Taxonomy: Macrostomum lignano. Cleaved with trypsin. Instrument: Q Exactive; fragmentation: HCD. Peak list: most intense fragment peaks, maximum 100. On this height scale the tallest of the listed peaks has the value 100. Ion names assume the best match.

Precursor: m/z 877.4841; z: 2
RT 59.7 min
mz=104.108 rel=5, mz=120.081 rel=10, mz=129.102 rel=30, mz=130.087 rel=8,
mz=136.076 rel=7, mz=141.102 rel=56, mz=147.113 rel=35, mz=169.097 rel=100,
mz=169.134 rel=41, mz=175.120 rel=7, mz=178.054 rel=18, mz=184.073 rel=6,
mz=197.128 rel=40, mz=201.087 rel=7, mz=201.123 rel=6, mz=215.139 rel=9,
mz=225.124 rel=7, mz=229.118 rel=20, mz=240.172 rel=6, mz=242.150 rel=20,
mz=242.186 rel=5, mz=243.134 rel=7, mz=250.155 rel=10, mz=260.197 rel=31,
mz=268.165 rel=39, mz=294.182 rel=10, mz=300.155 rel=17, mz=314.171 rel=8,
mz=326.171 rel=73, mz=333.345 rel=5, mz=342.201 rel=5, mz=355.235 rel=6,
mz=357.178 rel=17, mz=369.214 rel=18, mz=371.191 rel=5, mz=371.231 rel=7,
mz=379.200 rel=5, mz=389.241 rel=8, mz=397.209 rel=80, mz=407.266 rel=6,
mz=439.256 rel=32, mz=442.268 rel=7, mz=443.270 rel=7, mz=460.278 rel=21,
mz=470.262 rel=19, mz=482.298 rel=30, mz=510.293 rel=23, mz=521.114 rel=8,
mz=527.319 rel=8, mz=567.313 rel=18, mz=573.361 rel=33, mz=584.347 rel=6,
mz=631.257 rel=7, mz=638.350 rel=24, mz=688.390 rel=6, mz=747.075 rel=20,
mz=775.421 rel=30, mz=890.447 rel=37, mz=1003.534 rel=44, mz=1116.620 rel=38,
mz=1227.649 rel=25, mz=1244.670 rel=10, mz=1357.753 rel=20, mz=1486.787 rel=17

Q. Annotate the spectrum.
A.
y1-18 129.10
y1-17 130.09
a2 141.10
y1 147.11
b2 169.10
int(PV-28) 169.13
int(PV) 197.13
int(AE) 201.09
int(VE-28) 201.12
int(EL-28) 215.14
int(EL-18) 225.12
int(VE) 229.12
a3 240.17
int(LQ) 242.15
y2-18 242.19
int(EL) 243.13
b3-18 250.16
y2 260.20
b3 268.17
int(DLA) 300.16
int(LAE) 314.17
int(PVE) 326.17
int(VEL) 342.20
int(LQL) 355.24
a4 369.21
int(ELQ) 371.19
y3-18 371.23
b4-18 379.20
y3 389.24
b4 397.21
int(PVEL) 439.26
y4-18 442.27
y4 460.28
int(VELQ) 470.26
a5 482.30
b5 510.29
int(PVELQ) 567.31
y5 573.36
b6 638.35
y6 688.39
y7 775.42
y8 890.45
y9 1003.53
y10 1116.62
y11-17 1227.65
y11 1244.67
y12 1357.75
y13 1486.79

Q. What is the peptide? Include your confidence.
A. APVELQLLDSDLAELK
Estimated confidence: 99%